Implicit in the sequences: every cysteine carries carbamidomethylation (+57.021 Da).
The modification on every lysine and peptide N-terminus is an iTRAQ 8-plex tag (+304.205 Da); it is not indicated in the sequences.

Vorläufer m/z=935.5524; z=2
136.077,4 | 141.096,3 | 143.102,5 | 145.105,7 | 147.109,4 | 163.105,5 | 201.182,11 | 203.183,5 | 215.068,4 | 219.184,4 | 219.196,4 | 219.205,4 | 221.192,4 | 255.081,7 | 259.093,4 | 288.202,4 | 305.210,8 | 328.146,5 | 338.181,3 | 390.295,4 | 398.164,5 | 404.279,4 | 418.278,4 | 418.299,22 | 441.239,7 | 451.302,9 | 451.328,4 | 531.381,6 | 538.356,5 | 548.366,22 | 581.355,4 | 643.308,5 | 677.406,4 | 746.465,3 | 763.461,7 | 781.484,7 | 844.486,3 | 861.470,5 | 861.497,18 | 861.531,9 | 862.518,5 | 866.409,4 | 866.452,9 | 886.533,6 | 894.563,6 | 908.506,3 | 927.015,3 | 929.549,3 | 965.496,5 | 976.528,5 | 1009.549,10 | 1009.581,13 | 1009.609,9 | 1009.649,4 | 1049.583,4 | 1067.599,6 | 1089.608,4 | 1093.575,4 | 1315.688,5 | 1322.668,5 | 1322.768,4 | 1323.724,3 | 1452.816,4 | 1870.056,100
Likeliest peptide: ILSYLDPSEPK
Assignment confidence: secure
Modified residues: only the fixed ones
Theoretical neutral mass: 1869.0709 Da
Explained intensity: 30%
Bonds covered: 7 of 10
Measured neutral mass: 1869.090 Da
Peak annotations: [(418.30, "b1"), (548.37, "y2"), (861.50, "y5"), (1009.58, "b6"), (305.21, "intact tag"), (763.46, "b4-H2O"), (781.48, "b4"), (894.56, "b5"), (531.38, "b2"), (976.53, "y6"), (1322.67, "y9-NH3"), (136.08, "Imm-Y"), (1452.82, "y10"), (390.30, "a1"), (1089.61, "y7"), (677.41, "y3"), (844.49, "y5-NH3"), (927.02, "p-NH3++")]

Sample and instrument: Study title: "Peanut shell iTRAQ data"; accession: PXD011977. Species sampled: Arachis hypogaea. The sample: run type: fraction series; material: shell; extract: high-pH reversed-phase peptide fraction; itraq channels: mixed treatment conditions. Digested with trypsin. Note that the instrument was TripleTOF 5600.